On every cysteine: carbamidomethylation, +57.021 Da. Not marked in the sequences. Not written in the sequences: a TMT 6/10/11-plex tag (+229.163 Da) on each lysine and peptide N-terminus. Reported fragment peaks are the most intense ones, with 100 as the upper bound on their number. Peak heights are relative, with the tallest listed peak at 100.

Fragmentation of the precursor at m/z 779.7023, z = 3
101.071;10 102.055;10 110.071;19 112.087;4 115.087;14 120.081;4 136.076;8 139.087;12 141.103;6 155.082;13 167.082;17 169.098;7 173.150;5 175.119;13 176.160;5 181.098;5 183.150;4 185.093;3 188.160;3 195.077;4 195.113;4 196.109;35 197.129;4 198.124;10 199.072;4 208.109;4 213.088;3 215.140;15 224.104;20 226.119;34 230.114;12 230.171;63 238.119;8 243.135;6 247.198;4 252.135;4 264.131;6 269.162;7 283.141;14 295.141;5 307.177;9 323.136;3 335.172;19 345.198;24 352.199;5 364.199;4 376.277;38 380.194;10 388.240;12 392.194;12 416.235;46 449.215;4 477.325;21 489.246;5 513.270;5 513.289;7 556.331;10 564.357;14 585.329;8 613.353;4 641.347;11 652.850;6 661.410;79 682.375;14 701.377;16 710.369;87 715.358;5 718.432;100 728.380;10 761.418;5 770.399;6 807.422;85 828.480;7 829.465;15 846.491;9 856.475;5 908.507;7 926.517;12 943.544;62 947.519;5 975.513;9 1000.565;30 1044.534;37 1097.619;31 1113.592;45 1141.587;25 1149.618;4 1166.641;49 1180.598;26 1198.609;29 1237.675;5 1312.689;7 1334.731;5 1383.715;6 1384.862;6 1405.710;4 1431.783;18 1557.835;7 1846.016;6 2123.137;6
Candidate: DAPAGS[+79.9663]PPAS[+79.9663]PGPQGPSTK (very high)
PTMs: phosphorylation on S6 and phosphorylation on S10
Cleavages seen: 13 of 18
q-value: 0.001
From protein: Ral guanine nucleotide dissociation stimulator-like 3 (RGL3, Q3MIN7)
Residues: 564-582
Organism: Homo sapiens
Measured neutral mass: 2336.085 Da
Fragment ions:
718.43 y5
710.37 b6-H3PO4
807.42 b7-H3PO4
661.41 y4
230.17 whole tag
943.54 y7
1166.64 y10-H3PO4
416.24 b2
376.28 y1
226.12 internal PQ
1097.62 y9
1000.57 y8
345.20 b1
477.33 y2
1431.78 y13-H3PO4
167.08 internal PS-H2O
829.47 y6-NH3
283.14 internal GPQ
564.36 y3
155.08 internal PG
926.52 y7-NH3
388.24 a2
641.35 b5
198.12 internal PQ-CO
380.19 internal PGPQ
101.07 imm Q
846.49 y6
975.51 b9-H3PO4
828.48 y6-H2O
169.10 internal AP
513.29 b3
141.10 internal AP-CO
1334.73 y12-H3PO4
1237.68 y11-H3PO4
252.14 internal PGP
195.11 internal PP
613.35 a5
185.09 internal PS

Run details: The sample is from Homo sapiens. Experimental condition: strain: iPSC line with NKX2-1 GFP and SFTPC tdTomato reporters; material: iPSC-derived alveolar epithelial type 2 cells; genotype: doxycycline-inducible KRAS G12D in AAVS1; extract: phosphopeptide enrichment; tmt mix: doxycycline vs vehicle. The sample was digested using trypsin. Spectra from Q Exactive HF-X. Peaks come from MaxQuant's processed lists, in which most multiply charged fragments are given as 1+.